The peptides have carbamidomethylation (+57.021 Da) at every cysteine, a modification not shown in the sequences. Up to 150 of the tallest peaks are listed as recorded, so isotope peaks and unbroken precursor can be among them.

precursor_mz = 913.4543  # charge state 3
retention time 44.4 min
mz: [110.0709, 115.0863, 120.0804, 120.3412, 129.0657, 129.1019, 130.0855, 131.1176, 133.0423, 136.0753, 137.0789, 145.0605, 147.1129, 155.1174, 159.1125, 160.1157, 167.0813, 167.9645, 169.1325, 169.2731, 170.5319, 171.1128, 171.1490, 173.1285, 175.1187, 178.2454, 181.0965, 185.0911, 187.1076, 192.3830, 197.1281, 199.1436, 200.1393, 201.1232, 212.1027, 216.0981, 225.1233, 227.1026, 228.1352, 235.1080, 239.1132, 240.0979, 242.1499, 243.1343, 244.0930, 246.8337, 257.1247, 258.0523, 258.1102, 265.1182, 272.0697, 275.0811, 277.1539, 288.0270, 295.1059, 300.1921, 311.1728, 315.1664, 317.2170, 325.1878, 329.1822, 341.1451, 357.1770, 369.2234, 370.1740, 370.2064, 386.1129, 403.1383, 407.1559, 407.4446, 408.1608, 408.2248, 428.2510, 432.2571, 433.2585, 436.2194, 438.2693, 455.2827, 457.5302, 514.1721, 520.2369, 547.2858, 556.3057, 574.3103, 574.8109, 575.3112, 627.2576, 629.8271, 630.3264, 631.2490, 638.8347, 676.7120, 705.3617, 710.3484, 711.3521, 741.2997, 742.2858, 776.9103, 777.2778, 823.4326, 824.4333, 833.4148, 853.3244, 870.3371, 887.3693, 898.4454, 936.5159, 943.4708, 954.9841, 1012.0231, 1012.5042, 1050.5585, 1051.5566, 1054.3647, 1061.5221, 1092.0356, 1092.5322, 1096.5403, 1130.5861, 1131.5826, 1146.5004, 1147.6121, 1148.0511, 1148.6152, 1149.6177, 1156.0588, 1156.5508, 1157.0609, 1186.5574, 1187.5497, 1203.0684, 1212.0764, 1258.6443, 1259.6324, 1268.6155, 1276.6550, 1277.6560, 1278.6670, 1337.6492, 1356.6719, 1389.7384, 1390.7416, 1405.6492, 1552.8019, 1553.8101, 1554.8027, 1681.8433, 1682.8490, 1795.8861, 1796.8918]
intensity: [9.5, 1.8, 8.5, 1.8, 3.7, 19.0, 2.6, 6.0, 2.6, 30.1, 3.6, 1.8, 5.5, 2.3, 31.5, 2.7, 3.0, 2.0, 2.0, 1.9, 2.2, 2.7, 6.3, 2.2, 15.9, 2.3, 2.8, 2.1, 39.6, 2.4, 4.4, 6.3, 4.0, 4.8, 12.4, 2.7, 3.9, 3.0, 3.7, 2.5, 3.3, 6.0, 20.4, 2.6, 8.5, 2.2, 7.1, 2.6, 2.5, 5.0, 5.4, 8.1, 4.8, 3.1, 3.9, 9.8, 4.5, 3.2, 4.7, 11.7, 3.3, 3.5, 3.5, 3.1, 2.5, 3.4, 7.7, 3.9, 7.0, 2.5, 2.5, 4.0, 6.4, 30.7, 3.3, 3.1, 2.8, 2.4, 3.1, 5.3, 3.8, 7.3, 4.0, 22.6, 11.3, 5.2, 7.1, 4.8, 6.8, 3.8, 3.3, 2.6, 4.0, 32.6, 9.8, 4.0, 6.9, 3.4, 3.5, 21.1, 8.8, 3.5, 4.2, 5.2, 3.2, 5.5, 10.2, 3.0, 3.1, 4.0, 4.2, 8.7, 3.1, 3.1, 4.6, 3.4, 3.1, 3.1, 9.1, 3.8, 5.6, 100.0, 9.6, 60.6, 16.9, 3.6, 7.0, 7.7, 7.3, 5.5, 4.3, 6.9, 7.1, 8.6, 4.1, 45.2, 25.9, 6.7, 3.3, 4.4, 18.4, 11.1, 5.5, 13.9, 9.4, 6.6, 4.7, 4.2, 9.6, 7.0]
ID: SVLQQCNLNEYIEPNLIYDKER (prob. 99%)
Modified residues: only the fixed ones
Formula: C119H188N32O40S
Precursor error: +1.1 ppm
Backbone bonds with an ion: 18 of 21
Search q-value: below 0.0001
Neutral mass: 2737.341 Da
Residues whose order the peaks leave open: S1-V2, C6-N7, K20-E21
Identified fragments: [(133.0423, "imm C(cam)"), (136.0753, "imm Y"), (137.0789, "imm Y isotope"), (159.1125, "a_2"), (160.1157, "a_2 isotope"), (175.1187, "y_1"), (187.1076, "b_2"), (200.1393, "internal NL-CO"), (212.1027, "internal PN"), (216.0981, "internal NE-CO"), (225.1233, "internal IE-H2O"), (227.1026, "internal EP"), (228.1352, "internal NL"), (242.1499, "internal LQ"), (243.1343, "internal IE"), (244.0930, "internal NE"), (257.1247, "internal QQ"), (275.0811, "internal CN"), (277.1539, "internal YI"), (300.1921, "b_3"), (325.1878, "internal PNL"), (341.1451, "internal EPN"), (357.1770, "internal LNE"), (370.2064, "internal LQQ"), (403.1383, "internal QCN"), (407.1559, "internal NEY"), (408.1608, "internal NEY isotope"), (428.2510, "b_4"), (432.2571, "y_3"), (433.2585, "y_3 isotope"), (438.2693, "internal PNLI"), (520.2369, "internal LNEY"), (547.2858, "y_4"), (556.3057, "b_5"), (574.3103, "y_9^2"), (574.8109, "y_9^2 isotope"), (575.3112, "y_9^2 2nd isotope"), (629.8271, "y_10-H2O^2"), (630.3264, "y_10-H2O^2 isotope"), (638.8347, "y_10^2"), (710.3484, "y_5"), (711.3521, "y_5 isotope"), (776.9103, "y_12^2"), (823.4326, "y_6"), (824.4333, "y_6 isotope"), (898.4454, "y_14^2"), (936.5159, "y_7"), (943.4708, "b_8"), (954.9841, "y_15^2"), (1050.5585, "y_8"), (1051.5566, "y_8 isotope"), (1092.0356, "y_17^2"), (1092.5322, "y_17^2 isotope"), (1130.5861, "y_9-NH3"), (1131.5826, "y_9-NH3 isotope"), (1147.6121, "y_9"), (1148.6152, "y_9 isotope"), (1149.6177, "y_9 2nd isotope"), (1156.0588, "y_18^2"), (1156.5508, "y_18^2 isotope"), (1157.0609, "y_18^2 2nd isotope"), (1186.5574, "b_10"), (1258.6443, "y_10-H2O"), (1259.6324, "y_10-NH3"), (1276.6550, "y_10"), (1277.6560, "y_10 isotope"), (1278.6670, "y_10 2nd isotope"), (1389.7384, "y_11"), (1390.7416, "y_11 isotope"), (1552.8019, "y_12"), (1553.8101, "y_12 isotope"), (1554.8027, "y_12 2nd isotope"), (1681.8433, "y_13"), (1682.8490, "y_13 isotope"), (1795.8861, "y_14"), (1796.8918, "y_14 isotope")]

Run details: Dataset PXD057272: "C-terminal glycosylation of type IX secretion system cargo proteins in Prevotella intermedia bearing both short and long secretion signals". The sample under study is from Prevotella intermedia ATCC 25611 = DSM 20706. Sample details: strain: ATCC 25611; medium: brain-heart infusion and tryptic soy broth with hemin, vitamin K and cysteine; time: 24 h growth. Protease: trypsin. Note that the instrument was Orbitrap Fusion Lumos.